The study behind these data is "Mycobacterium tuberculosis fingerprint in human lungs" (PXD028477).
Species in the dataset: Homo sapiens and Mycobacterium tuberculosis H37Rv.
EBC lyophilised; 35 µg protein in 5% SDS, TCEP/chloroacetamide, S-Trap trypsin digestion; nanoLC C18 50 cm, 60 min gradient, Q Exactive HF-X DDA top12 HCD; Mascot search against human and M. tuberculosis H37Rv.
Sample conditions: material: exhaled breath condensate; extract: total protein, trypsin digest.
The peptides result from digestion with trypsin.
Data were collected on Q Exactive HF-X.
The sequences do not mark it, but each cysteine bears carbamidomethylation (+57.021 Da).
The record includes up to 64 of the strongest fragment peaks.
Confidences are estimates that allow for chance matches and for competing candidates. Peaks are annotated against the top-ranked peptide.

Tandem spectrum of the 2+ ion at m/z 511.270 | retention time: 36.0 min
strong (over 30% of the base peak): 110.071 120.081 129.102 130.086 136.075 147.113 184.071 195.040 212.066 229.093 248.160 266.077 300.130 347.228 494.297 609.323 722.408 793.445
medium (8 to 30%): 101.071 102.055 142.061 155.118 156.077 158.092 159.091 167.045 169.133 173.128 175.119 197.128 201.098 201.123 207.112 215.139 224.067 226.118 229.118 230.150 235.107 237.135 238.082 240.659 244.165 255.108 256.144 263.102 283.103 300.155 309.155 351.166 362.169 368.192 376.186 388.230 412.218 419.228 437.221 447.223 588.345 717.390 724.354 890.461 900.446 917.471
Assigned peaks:
- 120.081: immonium F
- 129.102: y1-H2O
- 130.086: y1-NH3
- 147.113: y1
- 173.128: int. VT-CO
- 201.098: a2
- 201.123: int. VT
- 212.066: b2-NH3
- 229.093: b2
- 229.118: int. LD
- 230.150: y2-H2O
- 235.107: int. DF-CO
- 248.160: y2
- 263.102: int. DF
- 283.103: b3-NH3
- 300.130: b3
- 300.155: int. ALD
- 347.228: y3
- 362.169: int. DFV
- 376.186: int. LDF
- 447.223: int. ALDF
- 494.297: y4
- 609.323: y5
- 722.408: y6
- 793.445: y7
- 890.461: y8-NH3
Plausible peptides: {"NNALDFVTK": "almost certain, 99%"}
Calculated monoisotopic mass: 1020.5240 Da
Matched intensity: 62%
Bonds covered: 7 of 8
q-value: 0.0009
Source protein: Apolipoprotein B-100 (APOB, P04114)
Location: 3213-3221
Taxon: Homo sapiens
Measured neutral mass: 1020.525 Da
Order not shown by the fragments: none